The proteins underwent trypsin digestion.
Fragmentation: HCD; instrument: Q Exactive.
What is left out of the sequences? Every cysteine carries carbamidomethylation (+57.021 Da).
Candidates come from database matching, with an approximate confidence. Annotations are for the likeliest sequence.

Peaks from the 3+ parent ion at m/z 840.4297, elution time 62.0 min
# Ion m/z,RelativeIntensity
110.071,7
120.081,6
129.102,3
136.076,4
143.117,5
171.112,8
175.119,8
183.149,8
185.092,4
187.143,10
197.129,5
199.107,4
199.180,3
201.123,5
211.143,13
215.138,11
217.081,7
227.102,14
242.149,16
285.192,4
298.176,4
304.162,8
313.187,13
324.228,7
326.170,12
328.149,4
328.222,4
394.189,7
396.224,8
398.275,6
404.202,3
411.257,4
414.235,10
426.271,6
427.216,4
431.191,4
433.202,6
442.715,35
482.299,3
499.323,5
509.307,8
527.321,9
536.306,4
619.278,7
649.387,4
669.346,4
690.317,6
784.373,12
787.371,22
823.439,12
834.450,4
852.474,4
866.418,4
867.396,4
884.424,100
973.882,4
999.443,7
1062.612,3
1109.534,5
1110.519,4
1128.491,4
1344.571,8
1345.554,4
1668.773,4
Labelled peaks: y1 +R (175.119), y2 +E (304.162), y3 +E (433.202), y4 +W (619.278), y5 +A (690.317), y6 +P (787.371), y6 2+ (394.189), y7 +P (884.424), y7 2+ (442.715), y8 +D (999.443), y9 +E (1128.491), y11 +SE (1344.571), b2 +GL (171.112), b3 +A (242.149), b4 +A (313.187), b5 +L (426.271), b6 +T (527.321), b9 +PEV (852.474), b11 +PL (1062.612), y7-H2O (866.418), y7-NH3 (867.396), b6-H2O (509.307), a2 (143.117), a4 (285.192), a5 (398.275), a6 (499.323), internal-PL-CO (183.149), internal-LT-CO (187.143), internal-VP (197.129), internal-TP (199.107), internal-LS (201.123), internal-PL (211.143), internal-LT (215.138), internal-SE (217.081), internal-PE (227.102), internal-PLL (324.228), internal-PEV (326.170), internal-TPE (328.149), internal-PLLS (411.257), internal-TPEV (427.216), internal-PEVPL (536.306), internal-PEVPLL (649.387), internal-PLLSEE (669.346)
ID: GLAALTPEVPLLSEEDPPAWEER
Assignment confidence: very high, 99%
Calculated monoisotopic mass: 2518.2591 Da; Precursor mass error: +3.2 ppm; Share of listed intensity explained: 80%; Bond coverage: 17 of 22; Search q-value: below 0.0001; Observed mass: 2518.267 Da